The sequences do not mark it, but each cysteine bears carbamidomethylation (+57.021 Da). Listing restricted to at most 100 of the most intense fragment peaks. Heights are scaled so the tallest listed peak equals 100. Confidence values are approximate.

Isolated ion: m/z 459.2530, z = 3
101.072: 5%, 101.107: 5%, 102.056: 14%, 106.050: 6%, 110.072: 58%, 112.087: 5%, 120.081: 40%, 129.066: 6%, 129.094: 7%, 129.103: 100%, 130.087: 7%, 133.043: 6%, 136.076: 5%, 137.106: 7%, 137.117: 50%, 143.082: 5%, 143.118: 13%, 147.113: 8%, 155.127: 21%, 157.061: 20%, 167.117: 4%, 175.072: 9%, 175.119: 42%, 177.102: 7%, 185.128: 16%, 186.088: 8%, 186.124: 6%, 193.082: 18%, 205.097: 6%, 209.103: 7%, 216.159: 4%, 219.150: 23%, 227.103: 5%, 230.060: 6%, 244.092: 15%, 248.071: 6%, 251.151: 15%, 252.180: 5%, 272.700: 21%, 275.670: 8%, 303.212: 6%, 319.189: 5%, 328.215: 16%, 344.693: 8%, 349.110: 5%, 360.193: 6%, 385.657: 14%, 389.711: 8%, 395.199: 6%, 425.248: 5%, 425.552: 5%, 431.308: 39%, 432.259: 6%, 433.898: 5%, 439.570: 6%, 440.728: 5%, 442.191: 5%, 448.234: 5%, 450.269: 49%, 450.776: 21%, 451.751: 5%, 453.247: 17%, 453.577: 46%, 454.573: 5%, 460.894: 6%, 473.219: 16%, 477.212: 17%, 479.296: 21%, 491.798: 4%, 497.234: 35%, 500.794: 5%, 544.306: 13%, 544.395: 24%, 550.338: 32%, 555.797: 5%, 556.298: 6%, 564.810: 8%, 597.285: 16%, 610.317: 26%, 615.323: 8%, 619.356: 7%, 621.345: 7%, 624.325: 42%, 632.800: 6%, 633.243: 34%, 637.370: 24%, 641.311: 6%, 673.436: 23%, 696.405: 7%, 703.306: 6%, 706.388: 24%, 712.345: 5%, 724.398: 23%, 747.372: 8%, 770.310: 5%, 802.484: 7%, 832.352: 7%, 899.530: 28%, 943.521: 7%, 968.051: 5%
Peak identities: y7++ at 450.269, parent-NH3+++ at 453.577, y1+ at 175.119, y10++ at 624.325, y3+ at 431.308, y7+ at 899.530, y4+ at 544.395, y5+ at 673.436, y4++ at 272.700, b4+ at 477.212, parent-H2O+++ at 453.247, y5-H2O++ at 328.215, b8++ at 473.219, E immonium at 102.056, y9++ at 544.306, y10-H2O++ at 615.323, b7+ at 832.352, y6+ at 802.484, b6+ at 703.306, y2+ at 303.212, C(cam) immonium at 133.043, y8++ at 500.794, a1+ at 101.107, R-NH3 immonium at 112.087, y3++ at 216.159
Best candidate: KCSTPEEIKKR 99%
Share of listed intensity explained: 32%; From protein: Destrin (DSTN, P60981); Species: Homo sapiens

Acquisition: Sample organism: Homo sapiens. Recorded for this sample: material: prostate tissue, FFPE radical prostatectomy; extract: whole cell protein extract, FASP digest; method: super-SILAC spike-in, SAX fractionation, Q Exactive. The proteins underwent trypsin digestion. The peptide ions were fragmented by HCD.